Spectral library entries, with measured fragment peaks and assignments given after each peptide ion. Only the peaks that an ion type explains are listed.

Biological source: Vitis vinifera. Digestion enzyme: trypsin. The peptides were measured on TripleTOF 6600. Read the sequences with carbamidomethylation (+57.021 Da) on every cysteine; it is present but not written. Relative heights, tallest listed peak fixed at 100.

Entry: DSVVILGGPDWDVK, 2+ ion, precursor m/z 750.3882
mz 147.11 intens 9 (y1); mz 203.06 intens 17 (b2)
mz 213.16 intens 9 (internal VI); mz 274.14 intens 9 (a3)
mz 284.12 intens 100 (b3-H2O); mz 286.18 intens 9 (internal SVV)
mz 302.14 intens 93 (b3); mz 361.20 intens 17 (y3)
mz 401.20 intens 90 (b4); mz 514.19 intens 9 (internal PDWD)
mz 514.29 intens 32 (b5); mz 547.29 intens 24 (y4)
mz 816.40 intens 47 (y7); mz 817.39 intens 32 (y7 M+1)
mz 873.42 intens 95 (y8); mz 968.47 intens 9 (y9-H2O)
mz 986.48 intens 57 (y9); mz 1099.59 intens 55 (y10)
mz 1198.65 intens 43 (y11)
Conf.: 0.99

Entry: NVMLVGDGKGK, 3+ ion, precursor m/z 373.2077
mz 104.05 intens 16 (M immonium); mz 129.10 intens 8 (y1-H2O)
mz 185.16 intens 7 (internal LV-CO); mz 186.12 intens 100 (a2)
mz 195.13 intens 14 (y4(2+)); mz 195.63 intens 2 (y4(2+) M+1)
mz 203.12 intens 3 (internal VM-CO); mz 204.14 intens 3 (y2)
mz 213.16 intens 4 (internal LV); mz 214.12 intens 31 (b2)
mz 215.12 intens 3 (b2 M+1); mz 217.14 intens 40 (internal ML-CO)
mz 231.11 intens 2 (internal VM); mz 245.13 intens 24 (internal ML)
mz 281.15 intens 8 (y6(2+)); mz 330.69 intens 16 (y7(2+))
mz 332.23 intens 2 (y3); mz 344.20 intens 7 (internal VML)
mz 345.16 intens 6 (b3); mz 367.53 intens 10 (p-NH3(3+))
mz 387.23 intens 22 (y8(2+)); mz 389.25 intens 7 (y4)
mz 452.75 intens 94 (y9(2+)); mz 458.24 intens 5 (b4)
mz 502.28 intens 8 (y10(2+)); mz 504.27 intens 4 (y5)
mz 543.28 intens 3 (y6-H2O); mz 561.30 intens 40 (y6)
mz 642.35 intens 3 (y7-H2O); mz 660.36 intens 46 (y7)
mz 773.44 intens 10 (y8); mz 914.47 intens 2 (b9)
Conf.: 0.99

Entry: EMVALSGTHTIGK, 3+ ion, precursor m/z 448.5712
mz 129.10 intens 27 (y1-H2O); mz 130.08 intens 18 (y1-NH3)
mz 143.12 intens 40 (internal VA-CO); mz 147.11 intens 12 (y1)
mz 171.11 intens 24 (internal VA); mz 185.13 intens 18 (internal AL)
mz 204.13 intens 32 (y2); mz 233.09 intens 52 (a2)
mz 234.10 intens 7 (a2 M+1); mz 243.08 intens 12 (b2-H2O)
mz 261.09 intens 12 (b2); mz 317.22 intens 7 (y3)
mz 328.70 intens 7 (y6(2+)); mz 342.14 intens 69 (b3-H2O)
mz 391.71 intens 12 (y8-H2O(2+)); mz 400.71 intens 96 (y8(2+))
mz 413.19 intens 85 (b4-H2O); mz 418.26 intens 12 (y4)
mz 457.26 intens 72 (y9(2+)); mz 483.77 intens 12 (y10-H2O(2+))
mz 492.78 intens 100 (y10(2+)); mz 493.29 intens 24 (y10(2+) M+1)
mz 542.31 intens 18 (y11(2+)); mz 713.39 intens 18 (y7)
mz 800.41 intens 72 (y8); mz 913.50 intens 12 (y9)
Conf.: 0.99